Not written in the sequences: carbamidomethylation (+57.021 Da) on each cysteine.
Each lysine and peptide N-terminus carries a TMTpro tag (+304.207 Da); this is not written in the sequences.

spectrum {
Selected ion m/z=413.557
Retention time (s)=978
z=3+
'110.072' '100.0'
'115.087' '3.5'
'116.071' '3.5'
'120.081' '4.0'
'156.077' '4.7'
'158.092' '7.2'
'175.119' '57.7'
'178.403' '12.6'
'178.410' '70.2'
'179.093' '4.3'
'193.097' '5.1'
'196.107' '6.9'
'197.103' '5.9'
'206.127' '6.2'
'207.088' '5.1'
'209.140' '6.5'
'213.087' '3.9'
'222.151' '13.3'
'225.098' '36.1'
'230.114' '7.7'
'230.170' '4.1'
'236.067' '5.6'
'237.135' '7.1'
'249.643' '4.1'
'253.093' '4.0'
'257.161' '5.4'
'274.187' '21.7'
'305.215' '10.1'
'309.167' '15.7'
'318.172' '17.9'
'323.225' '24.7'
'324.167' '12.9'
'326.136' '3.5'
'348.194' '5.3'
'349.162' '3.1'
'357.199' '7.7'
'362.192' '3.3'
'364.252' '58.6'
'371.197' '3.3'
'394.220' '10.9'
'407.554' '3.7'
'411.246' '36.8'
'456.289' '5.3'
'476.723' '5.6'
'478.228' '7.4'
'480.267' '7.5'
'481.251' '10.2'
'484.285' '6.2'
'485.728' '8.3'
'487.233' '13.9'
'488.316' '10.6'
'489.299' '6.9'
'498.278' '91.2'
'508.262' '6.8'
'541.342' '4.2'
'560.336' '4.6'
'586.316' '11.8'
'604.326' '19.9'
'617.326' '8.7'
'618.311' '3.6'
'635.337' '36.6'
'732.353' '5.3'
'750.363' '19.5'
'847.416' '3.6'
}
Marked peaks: 175.119 y1 | 274.187 y2 | 411.246 y3 | 206.127 y3++ | 498.278 y4 | 249.643 y4++ | 635.337 y5 | 318.172 y5++ | 750.363 y6 | 847.416 y7 | 489.299 b2 | 604.326 b3 | 371.197 b4++ | 158.092 y1-NH3 | 257.161 y2-NH3 | 394.220 y3-NH3 | 480.267 y4-H2O | 481.251 y4-NH3 | 617.326 y5-H2O | 618.311 y5-NH3 | 309.167 y5-H2O++ | 732.353 y6-H2O | 586.316 b3-H2O | 362.192 b4-H2O++ | 364.252 a1 | 407.554 precursor-H2O+++ | 197.103 internal HS-CO | 207.088 internal HS-H2O | 209.140 internal HV-CO | 213.087 internal PD | 225.098 internal HS | 237.135 internal HV | 253.093 internal DH | 324.167 internal SHV | 110.072 Imm-H | 305.215 whole tag
Matches:
1. SPDHSHVR (0.99)
Modified residues: only the fixed ones
Chemical formula: C46[13C]7H84N16[15N]2O16
Calculated mass: 1237.6488 Da
Explained intensity: 72%
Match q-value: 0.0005
From protein: Twinfilin-1 (TWF1, Q12792)
Organism: Homo sapiens
Precursor neutral mass: 1237.649 Da
Order not shown by the fragments: none

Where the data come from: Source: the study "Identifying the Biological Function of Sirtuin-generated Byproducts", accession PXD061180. Sample organism: Homo sapiens. Conditions of this sample: strain: HCT116; material: cell lysate; extract: soluble fraction after 48-58 °C heat gradient; multiplexed treatments: water control, O-acetyl-ADP-ribose, ADP-ribose, nicotinamide, NAD, AMP (1 mM each). Proteolysis was carried out with trypsin. Fragmentation was carried out by HCD, with Orbitrap Fusion Lumos as the instrument.